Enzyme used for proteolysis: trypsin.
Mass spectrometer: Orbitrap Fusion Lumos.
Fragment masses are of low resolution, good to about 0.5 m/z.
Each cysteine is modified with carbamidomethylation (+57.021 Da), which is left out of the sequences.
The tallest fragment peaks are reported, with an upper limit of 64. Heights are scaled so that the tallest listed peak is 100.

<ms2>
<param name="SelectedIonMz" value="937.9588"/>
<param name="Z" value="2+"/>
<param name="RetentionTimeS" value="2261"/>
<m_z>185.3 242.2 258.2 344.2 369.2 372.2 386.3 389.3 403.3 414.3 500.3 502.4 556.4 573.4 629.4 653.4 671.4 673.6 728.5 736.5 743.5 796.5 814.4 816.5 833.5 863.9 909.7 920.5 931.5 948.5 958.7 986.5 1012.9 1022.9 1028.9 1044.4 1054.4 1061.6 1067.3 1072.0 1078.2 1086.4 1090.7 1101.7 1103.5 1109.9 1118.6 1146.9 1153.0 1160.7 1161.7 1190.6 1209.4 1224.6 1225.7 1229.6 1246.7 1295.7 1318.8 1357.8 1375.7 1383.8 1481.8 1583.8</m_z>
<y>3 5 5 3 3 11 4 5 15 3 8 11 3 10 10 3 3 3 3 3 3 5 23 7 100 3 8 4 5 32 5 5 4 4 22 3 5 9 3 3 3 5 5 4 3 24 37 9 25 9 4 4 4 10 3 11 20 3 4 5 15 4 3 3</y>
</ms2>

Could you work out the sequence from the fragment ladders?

Precursor neutral mass is 1873.903 Da (m/z 937.9588, charge state 2+).

y series, reading in from the C-terminus, initial value water plus a proton (19.018):
y(n) 403.3: +384.3 = a gap of unknown composition
y(n) 502.4: +99.1 = V
y(n) 573.4: +71.0 = A
y(n) 736.5: +163.1 = Y
y(n) 833.5: +97.0 = P
y(n) 948.5: +115.0 = D
y(n) 1061.6: +113.1 = L/I
y(n) 1118.6: +57.0 = G
y(n) 1246.7: +128.1 = K/Q
y(n) 1375.7: +129.0 = E
The last y ion falls 499.2 short of MH+, which corresponds to a gap of unknown composition

b ladder from the N-terminus, baseline proton = 1.007:
b(n) 372.2: +371.2 = a gap of unknown composition
b(n) 500.3: +128.1 = K/Q
b(n) 629.4: +129.1 = E
b(n) 814.4: +185.0 = a gap that may be A + N, or G + K/Q (this step gives no order)

These steps get as far as <gap 371.2>(K/Q)E(K/Q)GLDPYAV<gap 384.3>, leaving the gaps open. Read L as L or I.

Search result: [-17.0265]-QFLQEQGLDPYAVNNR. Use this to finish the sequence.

[-17.0265]-QFL accounts for the 371.2 gap (calc. 371.185).
NNR accounts for the 384.3 gap (calc. 384.187).
Whole peptide: calculated 1873.896 Da, measured 1873.903.

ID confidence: 99%
Fragment ions: 833.5 -> y7, 1118.6 -> y10, 948.5 -> y8, 814.4 -> b7, 1246.7 -> y11, 403.3 -> y3, 1375.7 -> y12, 502.4 -> y4, 1229.6 -> y11-NH3, 372.2 -> b3, 573.4 -> y5, 629.4 -> b5, 1061.6 -> y9, 500.3 -> b4, 816.5 -> y7-NH3, 796.5 -> b7-H2O, 242.2 -> b2-NH3, 931.5 -> y8-NH3, 1357.8 -> y12-H2O, 386.3 -> y3-NH3, 736.5 -> y6, 556.4 -> y5-NH3, 344.2 -> a3